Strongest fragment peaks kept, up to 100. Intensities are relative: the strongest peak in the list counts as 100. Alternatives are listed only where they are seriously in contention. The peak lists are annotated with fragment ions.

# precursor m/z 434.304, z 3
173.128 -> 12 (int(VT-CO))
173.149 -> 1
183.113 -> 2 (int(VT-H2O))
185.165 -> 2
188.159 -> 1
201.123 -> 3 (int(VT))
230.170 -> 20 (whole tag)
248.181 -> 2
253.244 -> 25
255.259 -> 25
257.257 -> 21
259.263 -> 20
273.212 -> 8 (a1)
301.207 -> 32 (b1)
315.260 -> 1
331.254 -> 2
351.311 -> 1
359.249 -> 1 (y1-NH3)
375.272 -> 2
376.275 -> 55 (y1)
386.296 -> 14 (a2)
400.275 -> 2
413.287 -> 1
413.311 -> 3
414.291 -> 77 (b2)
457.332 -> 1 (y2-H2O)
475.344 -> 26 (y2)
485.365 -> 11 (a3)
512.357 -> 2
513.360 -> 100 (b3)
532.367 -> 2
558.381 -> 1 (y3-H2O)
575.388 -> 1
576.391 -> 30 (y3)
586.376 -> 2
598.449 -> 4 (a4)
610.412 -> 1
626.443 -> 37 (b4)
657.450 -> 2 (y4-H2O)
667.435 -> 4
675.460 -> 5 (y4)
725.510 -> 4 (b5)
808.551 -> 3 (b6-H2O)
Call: [+229.1629]-AIVIVTVK[+229.1629]
Confidence: 0.99
Mods: a TMT 6/10/11-plex tag on the N-terminus and a TMT 6/10/11-plex tag on K8
Molecular formula: C56[13C]8H115N11[15N]2O14
Explained intensity: 79%
Bonds covered: 7 of 7
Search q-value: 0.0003
From protein: Cupin type-1 domain-containing protein (KIW84_056028, A0A9D4X1R0)
Protein positions: 307-314
Protein's organism: Pisum sativum
Residues whose order the peaks leave open: none

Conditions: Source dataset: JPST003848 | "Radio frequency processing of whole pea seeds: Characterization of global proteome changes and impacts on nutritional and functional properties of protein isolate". The sample is from Lathyrus oleraceus subsp. oleraceus. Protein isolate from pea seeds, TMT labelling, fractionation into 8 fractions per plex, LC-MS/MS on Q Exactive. The sample: material: seed protein isolate. Digestion of the proteins employed trypsin. Acquired on Q Exactive.